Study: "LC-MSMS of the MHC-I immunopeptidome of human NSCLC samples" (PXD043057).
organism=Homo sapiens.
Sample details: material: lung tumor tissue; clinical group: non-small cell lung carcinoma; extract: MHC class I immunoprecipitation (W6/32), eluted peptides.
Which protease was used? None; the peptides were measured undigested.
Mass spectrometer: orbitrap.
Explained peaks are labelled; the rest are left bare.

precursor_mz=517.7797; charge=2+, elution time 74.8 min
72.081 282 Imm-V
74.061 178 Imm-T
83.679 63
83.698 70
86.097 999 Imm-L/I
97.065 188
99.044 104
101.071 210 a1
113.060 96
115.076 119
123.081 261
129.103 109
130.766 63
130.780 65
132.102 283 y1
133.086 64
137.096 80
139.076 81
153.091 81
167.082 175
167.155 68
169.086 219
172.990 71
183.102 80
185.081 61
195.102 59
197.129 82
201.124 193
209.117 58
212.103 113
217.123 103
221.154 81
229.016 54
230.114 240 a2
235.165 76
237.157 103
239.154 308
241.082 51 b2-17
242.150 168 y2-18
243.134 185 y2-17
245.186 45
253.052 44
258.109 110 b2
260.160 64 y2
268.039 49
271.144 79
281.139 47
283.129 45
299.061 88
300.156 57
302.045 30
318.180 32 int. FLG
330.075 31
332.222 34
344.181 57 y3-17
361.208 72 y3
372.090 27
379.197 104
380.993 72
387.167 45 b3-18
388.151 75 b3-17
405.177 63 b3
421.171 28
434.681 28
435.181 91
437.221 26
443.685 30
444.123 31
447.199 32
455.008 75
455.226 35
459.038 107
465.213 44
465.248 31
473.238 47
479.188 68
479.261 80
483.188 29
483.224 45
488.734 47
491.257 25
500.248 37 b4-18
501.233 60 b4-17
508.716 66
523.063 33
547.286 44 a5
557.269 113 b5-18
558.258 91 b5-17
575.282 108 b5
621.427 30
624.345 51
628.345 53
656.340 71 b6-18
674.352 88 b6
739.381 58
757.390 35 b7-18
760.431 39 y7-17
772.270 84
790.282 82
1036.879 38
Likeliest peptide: QEFLGVTQI
ID confidence: firm, 99%
Alternatives: none in contention
PTMs: none | Elemental formula: C47H75N11O15 | Calculated mass: 1033.5444 Da | Mass error: +0.4 ppm | Explained intensity: 41% | Bonds covered: 6 of 8 | Species: Homo sapiens | Precursor neutral mass: 1033.545 Da | Order not shown by the fragments: Q1-E2, L4-G5